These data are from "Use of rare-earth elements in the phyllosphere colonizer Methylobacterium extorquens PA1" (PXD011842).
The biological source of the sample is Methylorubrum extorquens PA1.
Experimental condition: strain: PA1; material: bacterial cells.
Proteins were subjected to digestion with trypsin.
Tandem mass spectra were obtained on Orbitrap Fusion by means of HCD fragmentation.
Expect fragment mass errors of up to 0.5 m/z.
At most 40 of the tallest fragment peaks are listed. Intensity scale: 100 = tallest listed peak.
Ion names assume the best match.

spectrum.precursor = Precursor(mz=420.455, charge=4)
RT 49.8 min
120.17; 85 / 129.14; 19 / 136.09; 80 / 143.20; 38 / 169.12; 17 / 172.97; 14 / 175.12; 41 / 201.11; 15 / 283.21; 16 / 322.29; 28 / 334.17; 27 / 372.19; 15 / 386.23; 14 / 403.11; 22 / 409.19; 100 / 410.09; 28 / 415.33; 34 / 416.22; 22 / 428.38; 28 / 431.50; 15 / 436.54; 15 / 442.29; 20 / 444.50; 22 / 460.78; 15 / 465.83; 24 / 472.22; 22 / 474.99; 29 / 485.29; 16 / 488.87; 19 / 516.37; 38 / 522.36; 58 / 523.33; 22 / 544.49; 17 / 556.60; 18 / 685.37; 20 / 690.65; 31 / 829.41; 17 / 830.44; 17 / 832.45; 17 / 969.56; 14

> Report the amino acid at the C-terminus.
That is arginine (R).

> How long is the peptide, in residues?
Residue count: 14.

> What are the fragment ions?
| m/z | ion |
|---|---|
| 175.12 | y1 |
| 322.29 | y2 |
| 409.19 | y3 |
| 522.36 | y4 |
| 685.37 | y5 |
| 832.45 | y6 |
| 969.56 | y7 |
| 485.29 | y7++ |
| 690.65 | y11++ |
| 460.78 | y11+++ |
| 169.12 | b2-H2O |
| 829.41 | b8-H2O |
| 488.87 | b9-H2O++ |
| 120.17 | Imm-F |
| 136.09 | Imm-Y |
| 410.09 | y3 isotope |
| 523.33 | y4 isotope |

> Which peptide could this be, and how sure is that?
#1 EGLSGEHHFYISFR - 0.99

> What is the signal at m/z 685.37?
The ion at m/z 685.37 is y5, corresponding to the last 5 residues (YISFR), charge 1+.

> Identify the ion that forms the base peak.
The ion observed at m/z 409.19 is y3. It represents the last 3 residues (SFR), charge 1+.

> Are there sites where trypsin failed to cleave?
There are none.